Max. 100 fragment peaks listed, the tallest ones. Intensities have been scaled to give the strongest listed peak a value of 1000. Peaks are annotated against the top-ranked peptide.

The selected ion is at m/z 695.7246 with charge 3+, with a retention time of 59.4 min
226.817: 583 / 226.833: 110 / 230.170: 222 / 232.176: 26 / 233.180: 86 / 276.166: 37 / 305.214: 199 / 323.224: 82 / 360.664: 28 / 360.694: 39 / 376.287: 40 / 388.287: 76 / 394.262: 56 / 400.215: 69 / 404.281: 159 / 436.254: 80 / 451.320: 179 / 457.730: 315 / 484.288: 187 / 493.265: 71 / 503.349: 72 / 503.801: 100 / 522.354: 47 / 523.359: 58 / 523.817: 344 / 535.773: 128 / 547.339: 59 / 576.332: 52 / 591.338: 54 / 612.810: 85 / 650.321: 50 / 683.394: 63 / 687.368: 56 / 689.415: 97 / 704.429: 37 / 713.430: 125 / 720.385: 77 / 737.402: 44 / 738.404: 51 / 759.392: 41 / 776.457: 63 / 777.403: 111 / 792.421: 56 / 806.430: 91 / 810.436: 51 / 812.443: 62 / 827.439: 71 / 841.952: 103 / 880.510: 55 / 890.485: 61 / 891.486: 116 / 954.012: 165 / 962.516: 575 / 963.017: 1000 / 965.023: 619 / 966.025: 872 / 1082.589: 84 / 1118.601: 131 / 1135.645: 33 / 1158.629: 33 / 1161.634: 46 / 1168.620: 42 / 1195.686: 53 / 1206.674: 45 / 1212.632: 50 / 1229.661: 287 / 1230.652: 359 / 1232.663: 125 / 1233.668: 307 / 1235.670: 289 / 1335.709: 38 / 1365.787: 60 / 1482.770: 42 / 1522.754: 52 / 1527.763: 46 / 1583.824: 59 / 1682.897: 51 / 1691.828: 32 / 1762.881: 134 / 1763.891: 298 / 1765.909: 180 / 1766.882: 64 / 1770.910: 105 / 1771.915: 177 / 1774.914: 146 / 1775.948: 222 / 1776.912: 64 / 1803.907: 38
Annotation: y2 at 276.17; y5^2+ at 484.29; y6 at 1082.59; y7 at 1195.69; y9 at 1365.79; y9^2+ at 683.39; b3 at 591.34; b4 at 720.39; b5 at 777.40; b6 at 890.49; b8 at 1118.60; b5-H2O at 759.39; whole tag at 305.21
Leading candidate: [TMTpro]-GTQEGLLDK[TMTpro]MQTR
P(correct): 90%
Chemical formula: C76[13C]14H155N21[15N]4O28S
Share of listed intensity explained: 10%
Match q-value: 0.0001
From protein: Methylisocitrate lyase (Bd2502, Q6MKA5)
Residues: 262-274
Order not shown by the fragments: G1-Q3, K9-Q11, T12-R13

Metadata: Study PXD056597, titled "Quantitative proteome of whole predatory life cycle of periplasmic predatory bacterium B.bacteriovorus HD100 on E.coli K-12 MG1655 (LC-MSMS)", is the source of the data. The sample was obtained from Bdellovibrio bacteriovorus HD100. Conditions of this sample: strain: HD100 and K-12 MG1655; material: cell pellet; genotype: wild type; medium: Ca/HEPES buffer. Proteolysis: trypsin. Instrument | Orbitrap Fusion Lumos.